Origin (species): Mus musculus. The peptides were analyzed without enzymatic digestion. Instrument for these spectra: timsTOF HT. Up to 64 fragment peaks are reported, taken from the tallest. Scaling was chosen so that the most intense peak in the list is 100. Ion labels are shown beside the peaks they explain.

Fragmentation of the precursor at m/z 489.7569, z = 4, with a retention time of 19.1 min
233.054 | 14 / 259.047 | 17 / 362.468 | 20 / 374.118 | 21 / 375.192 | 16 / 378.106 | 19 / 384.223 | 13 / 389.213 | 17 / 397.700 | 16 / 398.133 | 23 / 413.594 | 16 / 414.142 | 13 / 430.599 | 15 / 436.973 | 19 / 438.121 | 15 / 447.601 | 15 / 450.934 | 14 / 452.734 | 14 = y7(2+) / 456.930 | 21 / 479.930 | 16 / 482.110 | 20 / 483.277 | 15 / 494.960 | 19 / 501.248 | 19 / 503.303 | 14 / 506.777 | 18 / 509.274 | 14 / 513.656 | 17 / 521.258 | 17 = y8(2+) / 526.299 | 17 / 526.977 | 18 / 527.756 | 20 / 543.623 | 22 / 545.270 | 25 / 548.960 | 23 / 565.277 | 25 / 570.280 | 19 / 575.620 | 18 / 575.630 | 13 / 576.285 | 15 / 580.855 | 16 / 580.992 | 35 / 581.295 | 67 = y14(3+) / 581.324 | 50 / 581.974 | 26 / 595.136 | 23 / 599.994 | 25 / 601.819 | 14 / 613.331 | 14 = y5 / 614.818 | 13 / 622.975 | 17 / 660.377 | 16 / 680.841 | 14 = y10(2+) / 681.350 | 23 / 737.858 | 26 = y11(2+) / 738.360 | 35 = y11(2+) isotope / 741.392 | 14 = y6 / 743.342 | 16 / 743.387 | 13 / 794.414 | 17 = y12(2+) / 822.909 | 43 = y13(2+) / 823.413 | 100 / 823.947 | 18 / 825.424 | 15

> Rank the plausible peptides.
1) TIPGLNYRHYQVMHAR - 99%

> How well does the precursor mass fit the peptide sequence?
Against the calculated m/z of 489.7560, the error is +1.9 ppm.

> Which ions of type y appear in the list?
y5, y6, y7, y8, y10, y11, y12, y13 and y14.

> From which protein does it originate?
Epididymis-specific alpha-mannosidase (Man2b2, O54782), residues 543 to 558.

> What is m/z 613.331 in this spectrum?
Assignment for m/z 613.331: y5, i.e. the last 5 residues (VMHAR), charge 1+.